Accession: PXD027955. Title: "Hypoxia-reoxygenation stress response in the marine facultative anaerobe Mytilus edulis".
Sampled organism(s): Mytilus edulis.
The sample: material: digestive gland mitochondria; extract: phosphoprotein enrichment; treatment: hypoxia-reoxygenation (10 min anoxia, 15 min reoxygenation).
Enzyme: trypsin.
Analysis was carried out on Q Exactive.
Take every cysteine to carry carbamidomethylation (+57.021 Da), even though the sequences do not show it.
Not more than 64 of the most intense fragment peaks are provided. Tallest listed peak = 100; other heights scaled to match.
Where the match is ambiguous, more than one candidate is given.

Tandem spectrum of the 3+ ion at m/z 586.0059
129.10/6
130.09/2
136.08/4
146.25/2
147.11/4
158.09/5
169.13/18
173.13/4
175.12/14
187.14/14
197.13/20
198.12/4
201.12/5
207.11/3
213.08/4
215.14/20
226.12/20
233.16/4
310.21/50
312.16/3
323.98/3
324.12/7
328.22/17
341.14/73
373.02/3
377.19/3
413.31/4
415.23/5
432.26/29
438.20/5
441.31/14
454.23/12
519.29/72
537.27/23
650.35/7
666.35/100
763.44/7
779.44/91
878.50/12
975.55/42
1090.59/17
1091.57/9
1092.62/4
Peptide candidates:
- LTILPQDPVLFSGSLR (moderate)
- ITIIPQDPVLFSGSLR (very low)
Measured neutral mass: 1754.996 Da
Matched peaks for the first candidate: 666.35: y_6; 779.44: y_7; 341.14: int(PQD); 519.29: y_5; 310.21: b_3-H2O; 975.55: y_9; 432.26: y_4; 215.14: b_2; 226.12: int(PQ); 197.13: b_2-H2O; 1090.59: y_10; 328.22: b_3; 441.31: b_4; 175.12: y_1; 187.14: a_2; 878.50: b_8; 454.23: int(LPQD); 763.44: b_7-H2O; 650.35: int(PQDPVL); 415.23: y_4-NH3; 201.12: int(SL); 438.20: int(PQDP); 158.09: y_1-NH3; 173.13: int(SL-CO); 213.08: int(DP); 198.12: int(PQ-CO); 312.16: int(DPV)